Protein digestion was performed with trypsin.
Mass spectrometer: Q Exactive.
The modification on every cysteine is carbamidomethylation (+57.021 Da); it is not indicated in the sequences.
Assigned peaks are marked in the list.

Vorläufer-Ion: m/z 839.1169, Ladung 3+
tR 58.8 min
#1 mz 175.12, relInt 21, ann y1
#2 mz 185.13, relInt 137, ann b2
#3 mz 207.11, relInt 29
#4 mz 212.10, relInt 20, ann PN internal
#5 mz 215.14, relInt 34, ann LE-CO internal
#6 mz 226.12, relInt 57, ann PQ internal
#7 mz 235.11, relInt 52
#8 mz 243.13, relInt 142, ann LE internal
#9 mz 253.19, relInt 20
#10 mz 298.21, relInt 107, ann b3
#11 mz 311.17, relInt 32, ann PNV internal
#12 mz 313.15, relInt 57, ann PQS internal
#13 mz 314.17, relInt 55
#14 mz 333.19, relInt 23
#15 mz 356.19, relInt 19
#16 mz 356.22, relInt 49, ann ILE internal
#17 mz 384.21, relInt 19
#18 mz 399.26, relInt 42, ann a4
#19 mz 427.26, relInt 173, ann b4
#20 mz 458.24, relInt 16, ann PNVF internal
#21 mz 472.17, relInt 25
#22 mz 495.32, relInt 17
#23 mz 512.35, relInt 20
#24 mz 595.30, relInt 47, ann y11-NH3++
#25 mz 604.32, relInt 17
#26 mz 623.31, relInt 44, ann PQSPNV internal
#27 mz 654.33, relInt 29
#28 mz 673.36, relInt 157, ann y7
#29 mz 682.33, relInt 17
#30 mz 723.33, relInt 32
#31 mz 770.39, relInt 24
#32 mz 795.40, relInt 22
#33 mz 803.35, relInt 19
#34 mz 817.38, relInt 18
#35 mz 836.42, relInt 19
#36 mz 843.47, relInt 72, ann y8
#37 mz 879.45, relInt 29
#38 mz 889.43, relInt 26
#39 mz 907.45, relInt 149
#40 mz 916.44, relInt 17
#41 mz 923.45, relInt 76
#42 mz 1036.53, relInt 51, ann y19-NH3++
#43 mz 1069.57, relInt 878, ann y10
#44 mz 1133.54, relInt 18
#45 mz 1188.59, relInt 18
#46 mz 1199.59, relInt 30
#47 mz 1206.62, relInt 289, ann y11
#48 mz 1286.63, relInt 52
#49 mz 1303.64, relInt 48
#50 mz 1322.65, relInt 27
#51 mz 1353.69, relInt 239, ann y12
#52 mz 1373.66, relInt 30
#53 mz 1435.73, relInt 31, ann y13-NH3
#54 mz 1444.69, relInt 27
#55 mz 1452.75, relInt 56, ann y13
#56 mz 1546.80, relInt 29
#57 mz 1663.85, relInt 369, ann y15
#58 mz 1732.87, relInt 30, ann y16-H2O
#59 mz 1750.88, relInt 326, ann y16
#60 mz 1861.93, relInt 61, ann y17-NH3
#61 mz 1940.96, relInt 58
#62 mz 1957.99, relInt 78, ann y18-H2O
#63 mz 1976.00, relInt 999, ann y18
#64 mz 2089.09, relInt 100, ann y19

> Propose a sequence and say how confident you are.
AILELPQSPNVFHPEK[+42.0106]PSAVGSR - 90%

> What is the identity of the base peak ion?
The signal at m/z 1976.00 corresponds to y18, namely the last 18 residues (PQSPNVFHPEKPSAVGSR), charge 1+.

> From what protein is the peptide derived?
Cytoplasmic filament protein A (cfpA, Q9RR47, Treponema phagedenis), residues 2 to 24.